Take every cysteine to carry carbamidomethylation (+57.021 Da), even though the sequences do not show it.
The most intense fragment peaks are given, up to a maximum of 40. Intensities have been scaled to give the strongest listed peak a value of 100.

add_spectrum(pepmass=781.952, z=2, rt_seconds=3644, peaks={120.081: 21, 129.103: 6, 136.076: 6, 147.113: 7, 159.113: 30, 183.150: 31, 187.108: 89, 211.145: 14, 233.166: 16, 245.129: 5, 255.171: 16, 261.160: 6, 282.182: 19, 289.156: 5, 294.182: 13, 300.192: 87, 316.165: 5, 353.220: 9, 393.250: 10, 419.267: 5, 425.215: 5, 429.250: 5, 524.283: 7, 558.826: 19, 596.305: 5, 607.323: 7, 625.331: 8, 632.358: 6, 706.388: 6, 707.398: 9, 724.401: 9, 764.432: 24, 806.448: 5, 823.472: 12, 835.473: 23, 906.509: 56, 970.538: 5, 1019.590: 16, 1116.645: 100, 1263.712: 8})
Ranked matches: {"SVLFPIAAGNTVVFK": "99%"}
PTMs: none | Molecular formula: C75H119N17O19 | Explained intensity: 86% | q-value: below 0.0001 | Precursor neutral mass: 1561.889 Da | Order not shown by the fragments: S1-V2, G9-N10, T11-V12
Ions assigned: {"y(1)": 147.113, "y(2)": 294.182, "y(3)": 393.250, "y(7)": 764.432, "y(8)": 835.473, "y(9)": 906.509, "y(10)": 1019.590, "y(11)": 1116.645, "y(11)^2+": 558.826, "y(12)": 1263.712, "y(12)^2+": 632.358, "b(2)": 187.108, "b(3)": 300.192, "b(10)": 970.538, "y(1)-H2O": 129.103, "b(3)-H2O": 282.182, "b(4)-H2O": 429.250, "a(2)": 159.113, "int PI-CO": 183.150, "int PI": 211.145, "int LF-CO": 233.166, "int FP": 245.129, "int LF": 261.160, "int PIAA": 353.220, "int PIAAGN": 524.283, "F immonium": 120.081}

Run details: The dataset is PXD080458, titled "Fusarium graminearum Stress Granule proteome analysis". This one is from Fusarium graminearum. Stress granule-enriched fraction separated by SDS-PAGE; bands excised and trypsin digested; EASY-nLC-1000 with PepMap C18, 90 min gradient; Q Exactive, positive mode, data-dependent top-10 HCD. The sample: extract: stress granule-enriched fraction. Proteins were digested with trypsin. Analysis was carried out on Q Exactive.